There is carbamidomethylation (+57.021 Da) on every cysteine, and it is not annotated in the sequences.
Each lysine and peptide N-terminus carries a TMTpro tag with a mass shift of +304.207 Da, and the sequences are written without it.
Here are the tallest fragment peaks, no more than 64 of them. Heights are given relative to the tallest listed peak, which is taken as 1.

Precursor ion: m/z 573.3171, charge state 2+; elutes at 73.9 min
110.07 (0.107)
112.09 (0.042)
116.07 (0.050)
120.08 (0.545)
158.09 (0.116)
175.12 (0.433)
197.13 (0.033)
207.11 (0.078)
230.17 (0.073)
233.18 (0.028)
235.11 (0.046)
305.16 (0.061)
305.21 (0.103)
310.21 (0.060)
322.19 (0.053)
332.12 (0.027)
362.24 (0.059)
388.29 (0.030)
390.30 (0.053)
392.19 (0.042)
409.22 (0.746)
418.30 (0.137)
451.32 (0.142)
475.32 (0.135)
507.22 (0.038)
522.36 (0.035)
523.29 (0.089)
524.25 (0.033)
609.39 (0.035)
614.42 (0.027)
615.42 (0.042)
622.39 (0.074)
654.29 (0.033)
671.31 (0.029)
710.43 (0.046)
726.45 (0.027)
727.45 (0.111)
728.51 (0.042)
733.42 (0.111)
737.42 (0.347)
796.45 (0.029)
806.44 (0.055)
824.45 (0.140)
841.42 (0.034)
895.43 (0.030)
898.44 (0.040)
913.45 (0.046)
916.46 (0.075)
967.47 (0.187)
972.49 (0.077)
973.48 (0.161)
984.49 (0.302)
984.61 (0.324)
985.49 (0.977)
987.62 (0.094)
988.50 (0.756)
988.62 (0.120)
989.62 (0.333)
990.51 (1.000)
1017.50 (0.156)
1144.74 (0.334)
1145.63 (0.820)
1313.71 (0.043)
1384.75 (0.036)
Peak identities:
1145.63 p
409.22 y3
120.08 imm(F)
175.12 y1
737.42 b4
824.45 b5
475.32 b2
158.09 y1-NH3
305.21 tag ion
622.39 b3
305.16 y2-NH3
362.24 b1
806.44 b5-H2O
322.19 y2
392.19 y3-NH3
112.09 imm(R-NH3)
507.22 y4-NH3
524.25 y4
654.29 y5-NH3
671.31 y5
796.45 a5
Proposed peptide: GLFDSFR
Confidence: confident, 99%
PTMs: only the fixed ones; Molecular formula: C47[13C]7H81N11[15N]2O14; Theoretical neutral mass: 1144.6201 Da; Matched intensity: 37%; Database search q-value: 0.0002; Species: Rattus norvegicus; Neutral mass: 1144.620 Da

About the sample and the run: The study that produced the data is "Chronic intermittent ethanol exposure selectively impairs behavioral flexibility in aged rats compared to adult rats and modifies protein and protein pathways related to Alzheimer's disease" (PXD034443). The biological material was derived from Rattus norvegicus. Conditions of this sample: material: hippocampus; time: young adult (8 weeks old at start); tmt mix: ethanol gavage and water gavage rats; fraction: 12. Digest: trypsin. Note that the instrument was Q Exactive HF.